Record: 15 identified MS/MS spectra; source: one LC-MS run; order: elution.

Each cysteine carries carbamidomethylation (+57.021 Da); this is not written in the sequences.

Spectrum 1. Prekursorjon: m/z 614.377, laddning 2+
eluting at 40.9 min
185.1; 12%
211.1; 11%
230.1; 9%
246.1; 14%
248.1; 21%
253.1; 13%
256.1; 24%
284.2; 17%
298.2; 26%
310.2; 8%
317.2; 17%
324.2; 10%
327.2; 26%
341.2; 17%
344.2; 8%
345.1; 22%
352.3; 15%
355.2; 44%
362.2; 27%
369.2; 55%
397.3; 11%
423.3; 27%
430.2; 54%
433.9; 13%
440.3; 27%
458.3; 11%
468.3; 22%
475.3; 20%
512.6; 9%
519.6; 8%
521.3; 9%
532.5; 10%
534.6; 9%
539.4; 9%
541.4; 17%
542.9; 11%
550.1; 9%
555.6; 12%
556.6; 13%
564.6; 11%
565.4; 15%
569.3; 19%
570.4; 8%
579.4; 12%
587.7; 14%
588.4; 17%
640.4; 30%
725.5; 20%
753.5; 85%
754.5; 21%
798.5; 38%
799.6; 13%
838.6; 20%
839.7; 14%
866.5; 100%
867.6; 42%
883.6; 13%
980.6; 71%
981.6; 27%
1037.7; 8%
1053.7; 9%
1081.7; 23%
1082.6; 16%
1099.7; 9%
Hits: {"VSSRPILLNTK": "very high"}
Chemical formula: C54H98N16O16 | Order taken from the database: V1-S2, S3-R4, P5-I6
Ion assignments: 246.1 [a_3], 248.1 [y_2], 256.1 [b_3-H2O], 344.2 [y_3-H2O], 345.1 [y_3-NH3], 362.2 [y_3], 430.2 [b_4], 458.3 [y_4-NH3], 475.3 [y_4], 521.3 [y_9(2+)], 588.4 [y_5], 640.4 [b_6], 753.5 [b_7], 754.5 [b_7+i], 798.5 [y_7], 799.6 [y_7+i], 838.6 [a_8], 866.5 [b_8], 867.6 [b_8+i], 980.6 [b_9], 981.6 [b_9+i], 1081.7 [b_10], 1082.6 [b_10+i]

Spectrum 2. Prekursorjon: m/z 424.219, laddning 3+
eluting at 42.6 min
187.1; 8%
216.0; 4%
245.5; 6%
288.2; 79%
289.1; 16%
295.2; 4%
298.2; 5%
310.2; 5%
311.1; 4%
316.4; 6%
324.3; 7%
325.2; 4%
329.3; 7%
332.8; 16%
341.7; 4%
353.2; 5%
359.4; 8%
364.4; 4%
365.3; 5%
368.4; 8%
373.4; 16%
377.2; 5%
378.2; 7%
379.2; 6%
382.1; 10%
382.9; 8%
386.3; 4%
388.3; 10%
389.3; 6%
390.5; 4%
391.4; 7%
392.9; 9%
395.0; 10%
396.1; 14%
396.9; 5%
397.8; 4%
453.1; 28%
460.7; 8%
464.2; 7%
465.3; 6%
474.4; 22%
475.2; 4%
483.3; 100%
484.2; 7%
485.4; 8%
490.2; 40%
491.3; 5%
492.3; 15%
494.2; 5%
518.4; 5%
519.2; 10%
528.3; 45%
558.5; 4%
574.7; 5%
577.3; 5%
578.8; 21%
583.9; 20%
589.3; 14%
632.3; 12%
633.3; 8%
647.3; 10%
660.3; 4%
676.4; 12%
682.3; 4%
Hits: {"NTEHISVSDIR": "very high"}
Chemical formula: C52H87N17O20 | Order taken from the database: E3-H4, S8-D9, I10-R11
Ion assignments: 216.0 [b_2], 288.2 [y_2], 332.8 [b_6-H2O(2+)], 395.0 [y_7(2+)], 483.3 [b_9-H2O(2+)], 490.2 [y_4], 491.3 [y_4+i], 492.3 [b_9(2+)], 528.3 [y_9(2+)], 578.8 [y_10(2+)], 589.3 [y_5], 676.4 [y_6], 682.3 [b_6]

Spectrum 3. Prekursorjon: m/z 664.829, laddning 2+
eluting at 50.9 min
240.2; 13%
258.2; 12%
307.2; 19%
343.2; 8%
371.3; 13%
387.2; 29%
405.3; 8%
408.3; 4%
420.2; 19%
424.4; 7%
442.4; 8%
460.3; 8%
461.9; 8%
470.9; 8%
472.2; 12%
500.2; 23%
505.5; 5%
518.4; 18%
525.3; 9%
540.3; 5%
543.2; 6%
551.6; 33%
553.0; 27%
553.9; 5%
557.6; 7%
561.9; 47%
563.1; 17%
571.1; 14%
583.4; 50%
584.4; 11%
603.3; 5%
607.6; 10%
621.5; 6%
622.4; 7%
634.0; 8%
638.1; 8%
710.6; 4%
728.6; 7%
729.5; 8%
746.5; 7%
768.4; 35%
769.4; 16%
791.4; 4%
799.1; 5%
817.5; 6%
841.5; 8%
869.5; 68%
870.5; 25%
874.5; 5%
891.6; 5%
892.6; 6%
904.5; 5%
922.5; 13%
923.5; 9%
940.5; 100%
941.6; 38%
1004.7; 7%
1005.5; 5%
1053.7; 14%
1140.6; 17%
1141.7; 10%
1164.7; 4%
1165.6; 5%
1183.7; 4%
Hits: {"STSIATNAYLCK": "very high"}
Chemical formula: C56H93N15O20S | Order taken from the database: N7-A8, C11-K12
Ion assignments: 258.2 [b_3-H2O], 307.2 [y_2], 371.3 [b_4-H2O], 420.2 [y_3], 442.4 [b_5-H2O], 460.3 [b_5], 470.9 [y_8(2+)], 518.4 [y_9-H2O(2+)], 543.2 [b_6-H2O], 561.9 [y_10-H2O(2+)], 571.1 [y_10(2+)], 583.4 [y_4], 584.4 [y_4+i], 621.5 [y_11(2+)], 729.5 [b_8-NH3], 746.5 [b_8], 768.4 [y_6], 769.4 [y_6+i], 869.5 [y_7], 870.5 [y_7+i], 892.6 [b_9-NH3], 922.5 [y_8-H2O], 923.5 [y_8-H2O+i], 940.5 [y_8], 941.6 [y_8+i], 1004.7 [b_10-H2O], 1053.7 [y_9], 1140.6 [y_10], 1141.7 [y_10+i], 1164.7 [b_11-H2O], 1165.6 [b_11-NH3]

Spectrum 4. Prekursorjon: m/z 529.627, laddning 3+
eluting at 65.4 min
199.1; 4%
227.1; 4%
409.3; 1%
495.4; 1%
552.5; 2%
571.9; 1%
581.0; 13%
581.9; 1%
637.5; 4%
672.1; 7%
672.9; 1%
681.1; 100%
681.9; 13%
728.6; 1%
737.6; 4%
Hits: {"IISIGTNHAGTSFLR": "high"}
Chemical formula: C70H115N21O21 | Order taken from the database: G5-R15
Ion assignments: 199.1 [a_2], 227.1 [b_2], 581.0 [y_11(2+)], 637.5 [y_12(2+)], 672.1 [y_13-H2O(2+)], 681.1 [y_13(2+)], 737.6 [y_14(2+)]

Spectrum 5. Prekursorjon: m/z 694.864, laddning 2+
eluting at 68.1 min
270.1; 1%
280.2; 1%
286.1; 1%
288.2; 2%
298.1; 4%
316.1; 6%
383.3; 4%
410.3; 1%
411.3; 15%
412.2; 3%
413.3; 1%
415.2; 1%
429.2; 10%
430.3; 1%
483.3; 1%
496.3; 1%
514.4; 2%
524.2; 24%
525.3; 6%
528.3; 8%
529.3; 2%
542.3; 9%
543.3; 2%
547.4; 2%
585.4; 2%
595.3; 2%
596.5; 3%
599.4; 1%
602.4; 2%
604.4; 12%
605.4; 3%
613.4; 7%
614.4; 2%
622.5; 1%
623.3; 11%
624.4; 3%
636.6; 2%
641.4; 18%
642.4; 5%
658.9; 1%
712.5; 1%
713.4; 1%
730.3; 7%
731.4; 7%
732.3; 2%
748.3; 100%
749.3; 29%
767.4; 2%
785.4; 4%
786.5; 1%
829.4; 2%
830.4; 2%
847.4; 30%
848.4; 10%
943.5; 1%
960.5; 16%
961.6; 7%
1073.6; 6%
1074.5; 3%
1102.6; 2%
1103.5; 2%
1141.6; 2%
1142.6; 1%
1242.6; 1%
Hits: {"EWILVGSGNNATK": "very high"}
Chemical formula: C61H97N17O20 | Order taken from the database: E1-W2, G6-S7, N9-A11, T12-K13
Ion assignments: 298.1 [b_2-H2O], 316.1 [b_2], 411.3 [b_3-H2O], 429.2 [b_3], 430.3 [b_3+i], 524.2 [b_4-H2O], 528.3 [y_11-H2O(2+)], 542.3 [b_4], 543.3 [b_4+i], 547.4 [y_5], 604.4 [y_6], 605.4 [y_6+i], 613.4 [a_5], 623.3 [b_5-H2O], 624.4 [b_5-H2O+i], 641.4 [b_5], 642.4 [b_5+i], 730.3 [y_8-H2O], 748.3 [y_8], 749.3 [y_8+i], 785.4 [b_7], 786.5 [b_7+i], 830.4 [y_9-NH3], 847.4 [y_9], 848.4 [y_9+i], 960.5 [y_10], 961.6 [y_10+i], 1073.6 [y_11], 1074.5 [y_11+i], 1141.6 [b_11], 1142.6 [b_11+i]

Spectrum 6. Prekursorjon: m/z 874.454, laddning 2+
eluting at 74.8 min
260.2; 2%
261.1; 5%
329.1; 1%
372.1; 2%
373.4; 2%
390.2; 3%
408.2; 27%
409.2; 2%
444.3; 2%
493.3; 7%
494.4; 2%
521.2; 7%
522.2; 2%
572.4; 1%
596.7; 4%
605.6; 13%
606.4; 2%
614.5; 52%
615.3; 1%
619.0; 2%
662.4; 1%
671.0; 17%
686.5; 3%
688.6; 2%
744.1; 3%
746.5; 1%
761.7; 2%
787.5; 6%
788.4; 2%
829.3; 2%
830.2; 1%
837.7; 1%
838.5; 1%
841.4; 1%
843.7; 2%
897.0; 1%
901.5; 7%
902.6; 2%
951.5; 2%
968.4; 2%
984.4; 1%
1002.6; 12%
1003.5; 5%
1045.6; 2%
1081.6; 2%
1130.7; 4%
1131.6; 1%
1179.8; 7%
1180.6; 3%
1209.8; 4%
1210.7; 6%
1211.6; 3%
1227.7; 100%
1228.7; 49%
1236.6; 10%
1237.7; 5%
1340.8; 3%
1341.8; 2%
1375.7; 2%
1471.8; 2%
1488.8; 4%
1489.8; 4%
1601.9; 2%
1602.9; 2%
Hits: {"MEFLPQTNTNQAIIK": "very high"}
Chemical formula: C77H126N20O24S | Order taken from the database: M1-E2, I14-K15
Ion assignments: 260.2 [y_2], 261.1 [b_2], 390.2 [b_3-H2O], 408.2 [b_3], 409.2 [b_3+i], 444.3 [y_4], 493.3 [a_4], 521.2 [b_4], 522.2 [b_4+i], 572.4 [y_5], 605.6 [y_11-H2O(2+)], 614.5 [y_11(2+)], 671.0 [y_12(2+)], 686.5 [y_6], 787.5 [y_7], 788.4 [y_7+i], 901.5 [y_8], 902.6 [y_8+i], 1002.6 [y_9], 1003.5 [y_9+i], 1130.7 [y_10], 1131.6 [y_10+i], 1209.8 [y_11-H2O], 1210.7 [y_11-NH3], 1211.6 [y_11-NH3+i], 1227.7 [y_11], 1228.7 [y_11+i], 1340.8 [y_12], 1341.8 [y_12+i], 1375.7 [b_12], 1471.8 [b_13-NH3], 1488.8 [b_13], 1489.8 [b_13+i]

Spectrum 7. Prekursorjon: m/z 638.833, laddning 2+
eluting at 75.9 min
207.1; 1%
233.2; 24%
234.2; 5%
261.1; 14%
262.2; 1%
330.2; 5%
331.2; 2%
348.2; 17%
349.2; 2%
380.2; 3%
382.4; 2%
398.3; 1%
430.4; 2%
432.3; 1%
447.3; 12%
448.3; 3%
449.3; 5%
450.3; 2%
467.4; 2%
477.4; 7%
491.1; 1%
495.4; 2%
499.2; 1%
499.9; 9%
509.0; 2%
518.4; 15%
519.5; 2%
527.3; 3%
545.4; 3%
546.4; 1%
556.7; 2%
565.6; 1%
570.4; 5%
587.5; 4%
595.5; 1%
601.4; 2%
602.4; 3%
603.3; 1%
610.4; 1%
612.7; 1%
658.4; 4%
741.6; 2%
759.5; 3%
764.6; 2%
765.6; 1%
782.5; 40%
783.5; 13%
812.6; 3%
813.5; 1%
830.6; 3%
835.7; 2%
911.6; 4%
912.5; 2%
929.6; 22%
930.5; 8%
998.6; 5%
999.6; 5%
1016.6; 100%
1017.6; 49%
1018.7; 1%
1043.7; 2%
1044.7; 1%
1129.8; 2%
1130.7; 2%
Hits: {"FISFYTAVNSK": "very high"}
Chemical formula: C61H89N13O17 | Order taken from the database: F1-I2, S3-F4, V8-N9, S10-K11
Ion assignments: 233.2 [a_2], 234.2 [y_2], 261.1 [b_2], 348.2 [y_3 or b_3], 447.3 [y_4], 448.3 [y_4+i], 467.4 [a_4], 477.4 [b_4-H2O], 495.4 [b_4], 499.9 [y_9-H2O(2+)], 518.4 [y_5], 519.5 [y_5+i], 602.4 [y_6-NH3], 603.3 [y_6-NH3+i], 658.4 [b_5], 741.6 [b_6-H2O], 759.5 [b_6], 782.5 [y_7], 783.5 [y_7+i], 812.6 [b_7-H2O], 813.5 [b_7-H2O+i], 830.6 [b_7], 929.6 [y_8 or b_8], 998.6 [y_9-H2O], 999.6 [y_9-NH3], 1016.6 [y_9], 1017.6 [y_9+i], 1043.7 [b_9], 1044.7 [b_9+i]

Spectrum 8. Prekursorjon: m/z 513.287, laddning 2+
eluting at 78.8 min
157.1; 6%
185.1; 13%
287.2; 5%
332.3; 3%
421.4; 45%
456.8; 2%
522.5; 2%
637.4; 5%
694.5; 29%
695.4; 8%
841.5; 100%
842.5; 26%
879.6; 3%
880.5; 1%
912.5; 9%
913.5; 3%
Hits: {"LAFGDYLVK": "very high"}
Chemical formula: C50H76N10O13 | Order taken from the database: Y6-V8
Ion assignments: 157.1 [a_2], 185.1 [b_2], 332.3 [b_3], 421.4 [y_7(2+)], 522.5 [y_4], 637.4 [y_5], 694.5 [y_6], 695.4 [y_6+i], 841.5 [y_7], 842.5 [y_7+i], 879.6 [b_8], 880.5 [b_8+i], 912.5 [y_8], 913.5 [y_8+i]

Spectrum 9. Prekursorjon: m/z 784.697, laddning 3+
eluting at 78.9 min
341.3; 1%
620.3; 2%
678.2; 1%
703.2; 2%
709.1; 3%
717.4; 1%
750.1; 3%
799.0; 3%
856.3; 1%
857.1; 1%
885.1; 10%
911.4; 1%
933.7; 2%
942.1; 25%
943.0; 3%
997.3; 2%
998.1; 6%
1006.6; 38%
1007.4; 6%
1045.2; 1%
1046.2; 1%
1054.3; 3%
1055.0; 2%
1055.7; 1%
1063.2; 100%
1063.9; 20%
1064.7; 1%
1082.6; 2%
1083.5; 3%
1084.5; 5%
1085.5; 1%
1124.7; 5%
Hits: {"NILENGDYYGYEFNEDRLK": "high"}
Chemical formula: C105H150N26O36 | Order taken from the database: N1-I2, G6-D7, Y8-K19
Ion assignments: 799.0 [y_12(2+)], 885.1 [y_14(2+)], 942.1 [y_15(2+)], 1006.6 [y_16(2+)], 1063.2 [y_17(2+)]

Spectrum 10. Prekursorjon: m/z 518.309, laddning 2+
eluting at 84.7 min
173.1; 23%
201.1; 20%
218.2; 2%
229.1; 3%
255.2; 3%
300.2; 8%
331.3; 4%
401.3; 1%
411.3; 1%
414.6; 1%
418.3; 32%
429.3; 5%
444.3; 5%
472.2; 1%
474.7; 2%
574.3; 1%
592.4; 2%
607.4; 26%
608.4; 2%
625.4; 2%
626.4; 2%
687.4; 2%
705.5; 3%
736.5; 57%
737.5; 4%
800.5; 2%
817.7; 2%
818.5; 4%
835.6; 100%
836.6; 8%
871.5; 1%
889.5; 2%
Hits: {"SLVEYILAK": "very high"}
Chemical formula: C49H82N10O14 | Order taken from the database: none
Ion assignments: 173.1 [a_2], 201.1 [b_2], 218.2 [y_2], 300.2 [b_3], 331.3 [y_3], 411.3 [b_4-H2O], 418.3 [y_7(2+)], 429.3 [b_4], 444.3 [y_4], 474.7 [y_8(2+)], 574.3 [b_5-H2O], 592.4 [b_5], 607.4 [y_5], 608.4 [y_5+i], 687.4 [b_6-H2O], 705.5 [b_6], 736.5 [y_6], 737.5 [y_6+i], 800.5 [b_7-H2O], 835.6 [y_7], 836.6 [y_7+i], 889.5 [b_8]

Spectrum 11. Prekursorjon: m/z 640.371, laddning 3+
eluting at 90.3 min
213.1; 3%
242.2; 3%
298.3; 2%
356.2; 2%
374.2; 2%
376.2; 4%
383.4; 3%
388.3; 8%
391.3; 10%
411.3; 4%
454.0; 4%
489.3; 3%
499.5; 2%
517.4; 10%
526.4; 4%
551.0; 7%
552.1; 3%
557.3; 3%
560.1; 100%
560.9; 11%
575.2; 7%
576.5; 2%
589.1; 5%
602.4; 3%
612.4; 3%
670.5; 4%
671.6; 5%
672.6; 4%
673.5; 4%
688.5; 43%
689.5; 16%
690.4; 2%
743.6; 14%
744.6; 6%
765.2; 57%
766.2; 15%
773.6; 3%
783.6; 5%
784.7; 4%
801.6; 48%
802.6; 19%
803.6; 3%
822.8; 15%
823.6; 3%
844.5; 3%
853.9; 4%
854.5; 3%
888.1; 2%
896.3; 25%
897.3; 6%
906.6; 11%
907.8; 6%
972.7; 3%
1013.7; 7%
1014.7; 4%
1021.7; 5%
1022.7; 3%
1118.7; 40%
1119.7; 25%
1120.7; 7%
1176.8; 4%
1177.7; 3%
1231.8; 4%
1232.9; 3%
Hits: {"KFDPSILPDYIIELKK": "very high"}
Chemical formula: C92H147N19O25 | Order taken from the database: P4-I6, L14-K16
Ion assignments: 388.3 [y_3], 391.3 [b_3], 517.4 [y_4], 557.3 [b_5-H2O], 560.1 [y_9(2+)], 589.1 [b_10(2+)], 670.5 [b_6-H2O], 688.5 [b_6], 689.5 [b_6+i], 743.6 [y_6], 744.6 [y_6+i], 765.2 [y_13(2+)], 801.6 [b_7], 802.6 [b_7+i], 822.8 [y_14(2+)], 896.3 [y_15(2+)], 906.6 [y_7], 907.8 [y_7+i], 1013.7 [b_9], 1014.7 [b_9+i], 1021.7 [y_8], 1022.7 [y_8+i], 1118.7 [y_9], 1119.7 [y_9+i], 1176.8 [b_10], 1177.7 [b_10+i], 1231.8 [y_10], 1232.9 [y_10+i]

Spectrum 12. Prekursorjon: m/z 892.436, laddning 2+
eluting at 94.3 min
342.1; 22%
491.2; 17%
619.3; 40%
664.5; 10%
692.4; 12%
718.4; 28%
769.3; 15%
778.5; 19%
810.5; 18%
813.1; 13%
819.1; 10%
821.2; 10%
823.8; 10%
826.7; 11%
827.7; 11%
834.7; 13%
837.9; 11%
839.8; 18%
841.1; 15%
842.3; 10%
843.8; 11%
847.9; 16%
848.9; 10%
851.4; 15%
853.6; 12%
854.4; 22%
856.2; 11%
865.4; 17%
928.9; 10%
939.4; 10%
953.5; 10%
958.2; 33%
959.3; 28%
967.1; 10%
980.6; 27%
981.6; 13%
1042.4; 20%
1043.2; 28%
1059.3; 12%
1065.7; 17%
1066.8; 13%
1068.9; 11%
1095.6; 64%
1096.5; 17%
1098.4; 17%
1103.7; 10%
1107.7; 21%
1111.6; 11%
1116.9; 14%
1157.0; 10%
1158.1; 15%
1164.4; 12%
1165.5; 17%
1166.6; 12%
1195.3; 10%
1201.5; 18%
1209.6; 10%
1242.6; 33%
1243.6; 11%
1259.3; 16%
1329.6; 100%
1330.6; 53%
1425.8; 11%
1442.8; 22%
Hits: {"VEIISFDDFVQAGSEK": "high"}
Chemical formula: C80H122N18O28 | Order taken from the database: V1-E2, A12-K16
Ion assignments: 342.1 [b_3], 491.2 [y_5], 619.3 [y_6], 718.4 [y_7], 778.5 [y_14(2+)], 865.4 [y_8], 980.6 [y_9], 981.6 [y_9+i], 1095.6 [y_10], 1096.5 [y_10+i], 1165.5 [b_10], 1166.6 [b_10+i], 1242.6 [y_11], 1243.6 [y_11+i], 1329.6 [y_12], 1330.6 [y_12+i], 1442.8 [y_13]

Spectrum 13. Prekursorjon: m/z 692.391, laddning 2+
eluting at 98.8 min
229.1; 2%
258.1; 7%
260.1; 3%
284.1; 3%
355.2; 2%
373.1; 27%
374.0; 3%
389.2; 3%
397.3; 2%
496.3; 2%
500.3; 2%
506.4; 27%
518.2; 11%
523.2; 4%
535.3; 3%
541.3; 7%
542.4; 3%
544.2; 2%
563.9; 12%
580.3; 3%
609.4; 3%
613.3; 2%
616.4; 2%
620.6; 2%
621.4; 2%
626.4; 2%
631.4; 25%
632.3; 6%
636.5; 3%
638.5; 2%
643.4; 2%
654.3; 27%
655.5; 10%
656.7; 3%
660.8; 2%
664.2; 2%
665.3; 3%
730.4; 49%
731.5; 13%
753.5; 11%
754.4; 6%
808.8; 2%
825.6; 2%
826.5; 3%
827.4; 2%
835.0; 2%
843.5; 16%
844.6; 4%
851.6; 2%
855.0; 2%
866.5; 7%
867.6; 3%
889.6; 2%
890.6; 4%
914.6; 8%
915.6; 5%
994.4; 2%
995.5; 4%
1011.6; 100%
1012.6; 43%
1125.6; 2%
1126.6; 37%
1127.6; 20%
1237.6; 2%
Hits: {"SGIDPAIVLEELK": "very high"}
Chemical formula: C62H106N14O21 | Order taken from the database: S1-I3
Ion assignments: 258.1 [b_3], 260.1 [y_2], 355.2 [b_4-H2O], 373.1 [b_4], 374.0 [b_4+i], 389.2 [y_3], 500.3 [y_4-H2O], 506.4 [y_9(2+)], 518.2 [y_4], 523.2 [b_6-H2O], 541.3 [b_6], 542.4 [b_6+i], 563.9 [y_10(2+)], 613.3 [y_5-H2O], 626.4 [a_7], 631.4 [y_5], 632.3 [y_5+i], 654.3 [b_7], 655.5 [b_7+i], 730.4 [y_6], 731.5 [y_6+i], 753.5 [b_8], 754.4 [b_8+i], 826.5 [y_7-NH3], 843.5 [y_7], 844.6 [y_7+i], 866.5 [b_9], 867.6 [b_9+i], 914.6 [y_8], 915.6 [y_8+i], 995.5 [b_10], 1011.6 [y_9], 1012.6 [y_9+i], 1126.6 [y_10], 1127.6 [y_10+i], 1237.6 [b_12]

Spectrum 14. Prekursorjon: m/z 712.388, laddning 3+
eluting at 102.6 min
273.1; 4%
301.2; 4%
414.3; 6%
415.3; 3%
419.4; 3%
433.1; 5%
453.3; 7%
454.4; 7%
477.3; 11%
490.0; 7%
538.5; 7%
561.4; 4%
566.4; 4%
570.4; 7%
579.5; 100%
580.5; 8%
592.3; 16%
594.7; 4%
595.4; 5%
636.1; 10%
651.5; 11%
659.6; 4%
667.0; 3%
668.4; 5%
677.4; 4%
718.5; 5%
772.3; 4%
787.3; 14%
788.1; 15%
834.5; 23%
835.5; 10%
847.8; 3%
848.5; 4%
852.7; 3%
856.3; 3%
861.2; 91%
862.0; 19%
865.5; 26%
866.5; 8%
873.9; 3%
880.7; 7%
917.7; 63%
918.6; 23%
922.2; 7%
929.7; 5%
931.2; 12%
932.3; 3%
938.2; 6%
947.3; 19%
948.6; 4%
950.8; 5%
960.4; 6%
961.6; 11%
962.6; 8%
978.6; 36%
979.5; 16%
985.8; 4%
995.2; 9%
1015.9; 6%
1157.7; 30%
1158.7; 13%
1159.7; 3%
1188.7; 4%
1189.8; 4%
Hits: {"FIQSQNFIPLLEIDTTGAK": "high"}
Chemical formula: C98H155N23O30 | Order taken from the database: F1-I2, Q3-N6, E12-I13, G17-A18
Ion assignments: 477.3 [y_5], 538.5 [b_9(2+)], 579.5 [y_11(2+)], 592.3 [y_6], 636.1 [y_12(2+)], 651.5 [b_11(2+)], 718.5 [b_6], 834.5 [y_8], 835.5 [y_8+i], 848.5 [b_7-NH3], 865.5 [b_7], 866.5 [b_7+i], 880.7 [b_15(2+)], 931.2 [b_16(2+)], 938.2 [y_17(2+)], 961.6 [b_8-NH3], 962.6 [b_8-NH3+i], 978.6 [b_8], 979.5 [b_8+i], 995.2 [b_18(2+)], 1157.7 [y_11], 1158.7 [y_11+i], 1188.7 [b_10]

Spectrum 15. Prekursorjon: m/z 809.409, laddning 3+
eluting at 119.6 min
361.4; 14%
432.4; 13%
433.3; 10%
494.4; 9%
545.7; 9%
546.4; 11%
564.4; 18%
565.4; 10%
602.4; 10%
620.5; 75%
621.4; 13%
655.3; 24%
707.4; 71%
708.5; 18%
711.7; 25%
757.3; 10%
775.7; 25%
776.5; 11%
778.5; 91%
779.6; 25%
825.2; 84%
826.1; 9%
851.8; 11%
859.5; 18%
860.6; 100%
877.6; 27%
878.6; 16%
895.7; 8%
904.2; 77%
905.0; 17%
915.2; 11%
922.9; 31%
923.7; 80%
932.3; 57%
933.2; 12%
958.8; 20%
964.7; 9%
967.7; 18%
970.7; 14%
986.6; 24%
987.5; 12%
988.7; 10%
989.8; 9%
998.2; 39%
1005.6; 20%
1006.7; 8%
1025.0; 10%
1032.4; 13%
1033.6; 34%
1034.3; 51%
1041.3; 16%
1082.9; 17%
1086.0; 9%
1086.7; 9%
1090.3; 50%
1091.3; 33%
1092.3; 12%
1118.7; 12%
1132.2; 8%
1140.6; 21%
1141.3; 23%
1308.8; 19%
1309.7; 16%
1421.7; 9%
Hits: {"MLTFAPNFGEEALQVASGMALTK": "very high"}
Chemical formula: C108H172N26O33S2 | Order taken from the database: M1-T3, P6-A12, G18-M19
Ion assignments: 361.4 [y_3], 432.4 [y_4], 546.4 [b_5-H2O or y_5-NH3], 564.4 [b_5], 602.4 [y_6-H2O], 620.5 [y_6], 621.4 [y_6+i], 655.3 [b_12(2+)], 707.4 [y_7], 708.5 [y_7+i], 711.7 [b_13(2+)], 775.7 [b_14(2+) or b_7], 778.5 [y_8], 779.6 [y_8+i], 825.2 [b_15(2+)], 859.5 [y_9-H2O], 860.6 [b_16(2+)], 877.6 [y_9], 878.6 [y_9+i], 904.2 [b_17(2+)], 932.3 [y_18(2+)], 967.7 [y_19(2+)], 998.2 [b_19(2+)], 1005.6 [y_10], 1006.7 [y_10+i], 1033.6 [b_20(2+)], 1041.3 [y_20(2+)], 1090.3 [b_21(2+)], 1118.7 [y_11], 1140.6 [b_22(2+)], 1308.8 [b_12], 1309.7 [b_12+i], 1421.7 [b_13]

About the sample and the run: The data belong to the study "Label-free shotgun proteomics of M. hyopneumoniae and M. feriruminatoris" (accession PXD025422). The study covers Mesomycoplasma hyopneumoniae 232 and Mycoplasma feriruminatoris. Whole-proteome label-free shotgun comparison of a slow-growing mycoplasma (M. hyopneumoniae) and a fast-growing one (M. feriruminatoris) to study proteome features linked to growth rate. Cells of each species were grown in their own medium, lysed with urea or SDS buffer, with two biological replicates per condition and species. Recorded for this sample: strain: 232; material: cells; medium: Hayflick medium without glucose with 0.5% sodium pyruvate; time: 48 h growth. Digestion was done with trypsin. Tandem mass spectra were obtained on LTQ Orbitrap Velos by means of CID fragmentation. Low-resolution MS/MS; allow 0.5 m/z on fragment masses.